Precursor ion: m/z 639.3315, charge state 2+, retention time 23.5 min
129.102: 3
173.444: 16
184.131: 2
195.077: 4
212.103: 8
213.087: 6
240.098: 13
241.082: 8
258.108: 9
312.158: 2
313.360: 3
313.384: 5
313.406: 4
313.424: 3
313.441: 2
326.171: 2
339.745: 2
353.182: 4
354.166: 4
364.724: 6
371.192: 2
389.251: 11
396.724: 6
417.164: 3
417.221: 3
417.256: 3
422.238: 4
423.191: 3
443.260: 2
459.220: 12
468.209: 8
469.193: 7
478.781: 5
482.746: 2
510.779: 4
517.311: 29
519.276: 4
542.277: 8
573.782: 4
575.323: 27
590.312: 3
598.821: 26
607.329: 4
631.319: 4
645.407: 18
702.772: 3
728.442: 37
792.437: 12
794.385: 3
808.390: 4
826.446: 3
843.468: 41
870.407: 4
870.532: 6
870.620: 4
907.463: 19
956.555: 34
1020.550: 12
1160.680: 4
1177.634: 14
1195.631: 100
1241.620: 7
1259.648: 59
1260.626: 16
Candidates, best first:
1) QELDM(ox)KQRTI | 99%
Formula: C52H92N16O19S
Explained intensity: 43%
Backbone bonds with an ion: 7 of 9
Organism: Homo sapiens
Neutral mass: 1276.648 Da
Order not shown by the fragments: Q1-E2, R8-T9
Matched peaks:
389.25  y3
517.31  y4
645.41  y5
792.44  y6
396.72  y6²⁺
907.46  y7
1020.55  y8
510.78  y8²⁺
258.11  b2
371.19  b3
573.78  b9²⁺
728.44  y6-CH4SO
364.72  y6-CH4SO²⁺
843.47  y7-CH4SO
956.56  y8-CH4SO
478.78  y8-CH4SO²⁺
240.10  b2-H2O
241.08  b2-NH3
353.18  b3-H2O
354.17  b3-NH3
468.21  b4-H2O
469.19  b4-NH3
607.33  parent-CH4SO²⁺

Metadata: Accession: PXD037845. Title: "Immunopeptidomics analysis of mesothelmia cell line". The sample was obtained from Homo sapiens. Proteolytic digestion was not part of the sample preparation. Measured on Orbitrap Fusion.